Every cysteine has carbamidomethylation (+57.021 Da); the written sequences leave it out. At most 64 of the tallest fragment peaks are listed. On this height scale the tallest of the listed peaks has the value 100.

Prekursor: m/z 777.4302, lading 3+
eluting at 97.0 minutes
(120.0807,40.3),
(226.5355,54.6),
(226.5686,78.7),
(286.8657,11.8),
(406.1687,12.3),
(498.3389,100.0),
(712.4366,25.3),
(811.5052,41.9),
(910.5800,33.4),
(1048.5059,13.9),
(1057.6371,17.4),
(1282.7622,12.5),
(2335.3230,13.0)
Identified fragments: y4 = 498.3389 | y7 = 811.5052 | imm F = 120.0807 | y8 = 910.5800 | y6 = 712.4366 | y9 = 1057.6371 | y11 = 1282.7622
Ranking:
* FGTDLSALKDPQFVVVDPLLR (very likely)
Calculated monoisotopic mass: 2329.2682 Da | Bond coverage: 6 of 20 | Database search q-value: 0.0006 | Residues the ladder does not order: F1-D10, P11-Q12, V16-D17, P18-R21

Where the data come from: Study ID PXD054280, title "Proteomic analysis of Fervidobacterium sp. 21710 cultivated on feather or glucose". Recorded for this sample: organism: Fervidobacterium sp; strain: DSM 21710; genome: CP126500. The digesting enzyme was trypsin. Instrument used: Orbitrap Exploris 480.